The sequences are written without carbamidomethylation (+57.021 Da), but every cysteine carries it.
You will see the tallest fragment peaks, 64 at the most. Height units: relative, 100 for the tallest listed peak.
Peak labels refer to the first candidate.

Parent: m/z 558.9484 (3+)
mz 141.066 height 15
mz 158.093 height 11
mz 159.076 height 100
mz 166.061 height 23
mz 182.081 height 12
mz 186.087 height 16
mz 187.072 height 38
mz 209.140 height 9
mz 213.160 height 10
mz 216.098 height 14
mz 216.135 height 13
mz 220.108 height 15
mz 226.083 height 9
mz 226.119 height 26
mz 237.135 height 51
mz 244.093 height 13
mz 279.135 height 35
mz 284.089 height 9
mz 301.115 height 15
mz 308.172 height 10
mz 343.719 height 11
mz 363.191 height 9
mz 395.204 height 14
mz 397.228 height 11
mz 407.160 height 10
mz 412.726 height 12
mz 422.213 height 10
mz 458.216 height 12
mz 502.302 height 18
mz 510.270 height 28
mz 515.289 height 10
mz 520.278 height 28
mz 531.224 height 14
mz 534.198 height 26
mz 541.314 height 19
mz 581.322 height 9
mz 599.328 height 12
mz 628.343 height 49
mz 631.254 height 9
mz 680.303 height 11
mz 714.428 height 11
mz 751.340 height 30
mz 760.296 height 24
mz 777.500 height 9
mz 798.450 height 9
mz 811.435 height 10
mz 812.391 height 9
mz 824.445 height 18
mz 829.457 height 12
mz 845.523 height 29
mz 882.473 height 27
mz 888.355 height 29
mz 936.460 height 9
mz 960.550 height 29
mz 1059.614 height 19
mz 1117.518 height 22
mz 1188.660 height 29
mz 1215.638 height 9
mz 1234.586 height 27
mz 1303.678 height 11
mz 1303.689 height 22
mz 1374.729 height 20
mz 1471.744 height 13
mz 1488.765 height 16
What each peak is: y7 (845.523), y8 +D (960.550), y9 +V (1059.614), y10 +E (1188.660), y11 +D (1303.689), y12 +A (1374.729), y13 +N (1488.765), b2 +DA (187.072), b3 +N (301.115), y13-NH3 (1471.744), b3-NH3 (284.089), a2 (159.076)
ID: DANADEVDTRKSQIL [near certain, 99%]
Monoisotopic mass: 1673.8220 Da
Precursor error: +0.8 ppm
Matched intensity: 28%
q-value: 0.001

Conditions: Sample species: Caenorhabditis elegans. Conditions of this sample: strain: syp-4::ha(ie29); gfp::cosa-1(meIs8); genotype: HA-tagged SYP-4, GFP-tagged COSA-1; material: meiotic nuclei from germline; time: young adult (48 hours after L1); medium: peptone-enriched nematode growth medium with E. coli OP50; treatment: bait: anti-HA antibody (SYP-4::HA); extract: anti-HA immunoprecipitation, in-gel digestion. Enzyme used for proteolysis: chymotrypsin.